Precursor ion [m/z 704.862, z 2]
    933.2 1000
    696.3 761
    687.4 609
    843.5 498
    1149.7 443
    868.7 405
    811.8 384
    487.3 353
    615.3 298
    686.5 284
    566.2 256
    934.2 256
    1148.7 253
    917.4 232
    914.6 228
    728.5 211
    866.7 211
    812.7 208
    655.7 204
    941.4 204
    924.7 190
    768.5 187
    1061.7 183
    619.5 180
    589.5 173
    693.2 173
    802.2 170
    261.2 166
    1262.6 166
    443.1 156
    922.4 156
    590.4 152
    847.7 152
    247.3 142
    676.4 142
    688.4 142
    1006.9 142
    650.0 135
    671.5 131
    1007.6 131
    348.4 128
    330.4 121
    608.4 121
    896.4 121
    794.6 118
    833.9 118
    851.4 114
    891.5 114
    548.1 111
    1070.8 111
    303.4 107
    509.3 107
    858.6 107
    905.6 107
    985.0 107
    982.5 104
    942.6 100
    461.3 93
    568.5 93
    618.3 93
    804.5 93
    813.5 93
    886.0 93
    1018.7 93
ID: MESFADIQNLIK - high, 99%
Intensity explained: 30%
Bond coverage: 9 of 11
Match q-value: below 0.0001
Order not shown by the fragments: M1-E2, N9-L10
Annotated peaks:
    933.2 1000 = unknown
    696.3 761 = parent-18(2+)
    687.4 609 = unknown
    843.5 498 = y7
    1149.7 443 = b10
    868.7 405 = unknown
    811.8 384 = unknown
    487.3 353 = y4
    615.3 298 = y5
    686.5 284 = unknown
    566.2 256 = b5
    934.2 256 = unknown
    1148.7 253 = y10
    917.4 232 = unknown
    914.6 228 = y8
    728.5 211 = y6
    866.7 211 = unknown
    812.7 208 = unknown
    655.7 204 = unknown
    941.4 204 = unknown
    924.7 190 = unknown
    768.5 187 = unknown
    1061.7 183 = y9
    619.5 180 = unknown
    589.5 173 = unknown
    693.2 173 = unknown
    802.2 170 = unknown
    261.2 166 = b2
    1262.6 166 = b11
    443.1 156 = unknown
    922.4 156 = b8
    590.4 152 = unknown
    847.7 152 = unknown
    247.3 142 = unknown
    676.4 142 = unknown
    688.4 142 = unknown
    1006.9 142 = unknown
    650.0 135 = unknown
    671.5 131 = unknown
    1007.6 131 = unknown
    348.4 128 = unknown
    330.4 121 = unknown
    608.4 121 = unknown
    896.4 121 = unknown
    794.6 118 = unknown
    833.9 118 = unknown
    851.4 114 = unknown
    891.5 114 = unknown
    548.1 111 = unknown
    1070.8 111 = unknown
    303.4 107 = unknown
    509.3 107 = unknown
    858.6 107 = unknown
    905.6 107 = unknown
    985.0 107 = unknown
    982.5 104 = unknown
    942.6 100 = unknown
    461.3 93 = unknown
    568.5 93 = unknown
    618.3 93 = unknown
    804.5 93 = unknown
    813.5 93 = unknown
    886.0 93 = unknown
    1018.7 93 = unknown

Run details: Species listed for the study: Bathymodiolus thermophilus and Bathymodiolus azoricus. Experimental condition: material: gill tissue. Peptides were produced with trypsin as the protease. Fragments were measured at unit resolution, so match them within 0.5 m/z.